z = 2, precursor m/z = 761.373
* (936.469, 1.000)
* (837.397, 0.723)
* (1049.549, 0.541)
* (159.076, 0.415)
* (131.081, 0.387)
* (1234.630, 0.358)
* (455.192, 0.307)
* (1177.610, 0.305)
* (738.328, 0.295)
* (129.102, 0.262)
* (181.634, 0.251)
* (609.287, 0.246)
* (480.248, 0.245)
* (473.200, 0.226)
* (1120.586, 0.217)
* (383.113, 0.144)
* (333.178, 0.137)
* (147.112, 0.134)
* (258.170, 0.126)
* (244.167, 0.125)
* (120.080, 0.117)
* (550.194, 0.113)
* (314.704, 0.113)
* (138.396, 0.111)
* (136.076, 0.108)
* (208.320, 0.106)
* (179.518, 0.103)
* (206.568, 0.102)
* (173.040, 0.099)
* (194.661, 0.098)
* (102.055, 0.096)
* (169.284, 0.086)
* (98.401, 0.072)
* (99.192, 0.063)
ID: SAEGGAIVVEEFGEK
Confidence: 99%
Modified residues: none
Chemical formula: C66H104N16O25
Share of listed intensity explained: 77%
Backbone bonds with an ion: 12 of 14
Order not fixed by the main ion series: S1-A2, G13-E14
Peak identities:
* (936.469, 1.000) [y8]
* (837.397, 0.723) [y7]
* (1049.549, 0.541) [y9]
* (159.076, 0.415) [b2]
* (131.081, 0.387) [a2]
* (1234.630, 0.358) [y12]
* (455.192, 0.307) [b6-H2O]
* (1177.610, 0.305) [y11]
* (738.328, 0.295) [y6]
* (129.102, 0.262) [y1-H2O]
* (181.634, 0.251) [?]
* (609.287, 0.246) [y5]
* (480.248, 0.245) [y4]
* (473.200, 0.226) [b6]
* (1120.586, 0.217) [y10]
* (383.113, 0.144) [?]
* (333.178, 0.137) [y3]
* (147.112, 0.134) [y1]
* (258.170, 0.126) [?]
* (244.167, 0.125) [?]
* (120.080, 0.117) [Imm-F]
* (550.194, 0.113) [?]
* (314.704, 0.113) [?]
* (138.396, 0.111) [?]
* (136.076, 0.108) [?]
* (208.320, 0.106) [?]
* (179.518, 0.103) [?]
* (206.568, 0.102) [?]
* (173.040, 0.099) [?]
* (194.661, 0.098) [?]
* (102.055, 0.096) [Imm-E]
* (169.284, 0.086) [?]
* (98.401, 0.072) [?]
* (99.192, 0.063) [?]

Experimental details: Origin (species): Arabidopsis thaliana. Conditions of this sample: genotype: DCS1 overexpression (YFP tag); treatment: immunoprecipitation bait DCS1 (YFP tag). Proteins were digested with trypsin. The instrument was Orbitrap Fusion, and the fragmentation method was HCD.